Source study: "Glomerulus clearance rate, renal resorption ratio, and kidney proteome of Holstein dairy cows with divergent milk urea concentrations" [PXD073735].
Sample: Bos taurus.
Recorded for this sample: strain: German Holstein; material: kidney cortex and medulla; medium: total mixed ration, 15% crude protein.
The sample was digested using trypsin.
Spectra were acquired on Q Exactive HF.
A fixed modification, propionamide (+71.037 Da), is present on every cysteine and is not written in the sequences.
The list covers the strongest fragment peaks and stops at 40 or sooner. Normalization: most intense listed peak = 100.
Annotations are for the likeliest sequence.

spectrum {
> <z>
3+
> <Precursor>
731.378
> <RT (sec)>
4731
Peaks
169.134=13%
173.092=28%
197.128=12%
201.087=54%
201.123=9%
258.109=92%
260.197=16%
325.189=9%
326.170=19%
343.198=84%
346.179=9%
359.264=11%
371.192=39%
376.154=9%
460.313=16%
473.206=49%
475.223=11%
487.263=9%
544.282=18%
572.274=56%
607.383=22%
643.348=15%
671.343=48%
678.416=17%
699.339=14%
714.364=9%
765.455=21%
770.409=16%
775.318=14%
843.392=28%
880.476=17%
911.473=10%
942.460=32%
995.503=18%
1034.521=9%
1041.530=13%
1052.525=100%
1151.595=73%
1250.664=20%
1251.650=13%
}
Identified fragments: 260.20 [y2 +LK] | 359.26 [y3 +V] | 460.31 [y4 +T] | 607.38 [y5 +F] | 678.42 [y6 +A] | 765.46 [y7 +S] | 880.48 [y8 +D] | 995.50 [y9 +D] | 1052.53 [y10 +G] | 1151.60 [y11 +V] | 1250.66 [y12 +V] | 911.47 [y17++] | 201.09 [b2 +AE] | 258.11 [b3 +G] | 371.19 [b4 +I] | 843.39 [b8] | 942.46 [b9 +V] | 1041.53 [b10 +V] | 1034.52 [y10-H2O] | 173.09 [a2] | 343.20 [a4] | 169.13 [PV-CO internal] | 197.13 [PV internal] | 201.12 [TV internal] | 326.17 [PVE internal] | 346.18 [M(ox)VV internal] | 376.15 [VEM(ox) internal] | 473.21 [PVEM(ox) internal] | 475.22 [VEM(ox)V internal] | 572.27 [PVEM(ox)V internal] | 671.34 [PVEM(ox)VV internal]
Top hit: AEGIPVEM(ox)VVVGDDSAFTVLK (prob. 99%)
Calculated monoisotopic mass: 2191.1082 Da
Intensity explained: 89%
Bonds covered: 15 of 20
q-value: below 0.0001